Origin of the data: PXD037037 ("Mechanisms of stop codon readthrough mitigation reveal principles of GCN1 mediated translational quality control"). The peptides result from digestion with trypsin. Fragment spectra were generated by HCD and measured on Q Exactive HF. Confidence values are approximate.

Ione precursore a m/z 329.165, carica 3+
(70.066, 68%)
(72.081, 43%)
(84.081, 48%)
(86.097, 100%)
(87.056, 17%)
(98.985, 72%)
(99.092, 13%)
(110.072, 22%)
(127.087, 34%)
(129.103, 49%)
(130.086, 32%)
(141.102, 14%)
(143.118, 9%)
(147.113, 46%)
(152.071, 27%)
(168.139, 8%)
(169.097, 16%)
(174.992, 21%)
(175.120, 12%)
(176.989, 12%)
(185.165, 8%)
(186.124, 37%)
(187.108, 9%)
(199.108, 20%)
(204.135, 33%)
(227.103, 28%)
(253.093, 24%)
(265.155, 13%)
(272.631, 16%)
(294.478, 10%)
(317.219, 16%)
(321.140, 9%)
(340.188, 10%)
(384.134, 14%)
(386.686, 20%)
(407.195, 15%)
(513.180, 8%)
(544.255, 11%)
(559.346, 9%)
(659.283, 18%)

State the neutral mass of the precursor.
Mass (neutral) 984.473 Da, computed as (m/z − 1.00728) × 3.

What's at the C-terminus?
The residue is lysine (K).

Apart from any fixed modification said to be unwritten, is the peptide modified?
No, none to report.

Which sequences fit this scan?
NVIDHMEK (99%)

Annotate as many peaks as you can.
147.113 [y1], 407.195 [y3], 544.255 [y4], 272.631 [y4^2], 659.283 [y5], 386.686 [y6^2], 129.103 [y1-H2O], 130.086 [y1-NH3], 321.140 [y5-H2O^2], 87.056 [a1], 186.124 [a2], 384.134 [internal DHM], 513.180 [internal DHME], 72.081 [imm(V)], 84.081 [imm(K-NH3)], 86.097 [imm(L/I)], 110.072 [imm(H)]

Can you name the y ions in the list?
y1, y3, y4, y5 and y6.

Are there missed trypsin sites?
It has none.